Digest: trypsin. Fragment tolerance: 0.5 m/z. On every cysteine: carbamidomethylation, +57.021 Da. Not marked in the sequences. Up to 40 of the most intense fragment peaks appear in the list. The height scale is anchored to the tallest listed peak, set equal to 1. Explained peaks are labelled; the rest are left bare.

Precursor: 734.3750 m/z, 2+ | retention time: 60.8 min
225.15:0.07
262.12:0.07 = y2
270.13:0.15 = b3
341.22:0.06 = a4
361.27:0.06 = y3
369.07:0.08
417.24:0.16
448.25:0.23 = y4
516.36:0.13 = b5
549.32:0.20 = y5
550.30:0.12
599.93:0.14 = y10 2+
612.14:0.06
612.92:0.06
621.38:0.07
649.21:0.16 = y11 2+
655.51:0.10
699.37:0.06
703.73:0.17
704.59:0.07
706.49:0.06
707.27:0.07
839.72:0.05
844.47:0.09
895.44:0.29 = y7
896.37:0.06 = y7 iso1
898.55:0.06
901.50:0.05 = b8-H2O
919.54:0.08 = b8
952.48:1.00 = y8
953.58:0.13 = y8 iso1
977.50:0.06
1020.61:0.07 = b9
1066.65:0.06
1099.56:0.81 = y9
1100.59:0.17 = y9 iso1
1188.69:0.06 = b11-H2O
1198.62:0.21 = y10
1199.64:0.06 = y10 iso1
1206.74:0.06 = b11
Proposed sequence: VAVVFGCWTSVSR
Confidence: 99%
Chemical formula: C66H102N18O18S
Monoisotopic mass: 1466.7340 Da
Precursor mass error: +1.0 ppm
Intensity explained: 74%
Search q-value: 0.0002
Neutral mass: 1466.735 Da